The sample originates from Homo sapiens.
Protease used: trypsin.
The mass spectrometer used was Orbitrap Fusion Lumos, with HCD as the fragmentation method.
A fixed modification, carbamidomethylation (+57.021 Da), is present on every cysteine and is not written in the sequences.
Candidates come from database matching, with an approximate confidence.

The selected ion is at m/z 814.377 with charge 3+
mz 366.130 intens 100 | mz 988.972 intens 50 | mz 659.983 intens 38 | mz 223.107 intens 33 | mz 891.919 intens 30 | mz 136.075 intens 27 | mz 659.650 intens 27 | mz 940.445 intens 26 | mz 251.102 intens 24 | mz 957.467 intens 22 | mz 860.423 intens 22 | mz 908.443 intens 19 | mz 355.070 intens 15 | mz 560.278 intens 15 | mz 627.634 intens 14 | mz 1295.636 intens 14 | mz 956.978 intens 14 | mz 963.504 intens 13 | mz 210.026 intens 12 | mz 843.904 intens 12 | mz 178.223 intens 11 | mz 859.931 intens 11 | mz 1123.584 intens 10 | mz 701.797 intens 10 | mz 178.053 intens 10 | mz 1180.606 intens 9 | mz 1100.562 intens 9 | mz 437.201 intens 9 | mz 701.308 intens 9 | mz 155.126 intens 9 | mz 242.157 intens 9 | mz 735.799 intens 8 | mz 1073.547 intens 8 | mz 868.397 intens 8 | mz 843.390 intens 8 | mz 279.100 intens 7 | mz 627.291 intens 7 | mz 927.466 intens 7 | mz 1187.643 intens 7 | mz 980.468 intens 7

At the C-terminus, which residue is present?
Lysine, K.

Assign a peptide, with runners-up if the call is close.
SYDVPPPPM(ox)EPDHPFYSNISK(+8)
Confidence in the match: 95%

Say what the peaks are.
imm(Y) at 136.075; y1 at 155.126; a2 at 223.107; y2 at 242.157; b2 at 251.102; YD internal at 279.100; b3 at 366.130; y14^2+ at 843.390; y15^2+ at 891.919; y16-CH4SO^2+ at 908.443; y16^2+ at 940.445; y8 at 963.504; y17-NH3^2+ at 980.468; y17^2+ at 988.972; y9 at 1100.562

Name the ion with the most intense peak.
For m/z 366.130, the assignment is b3: the first 3 residues (SYD), charge 1+.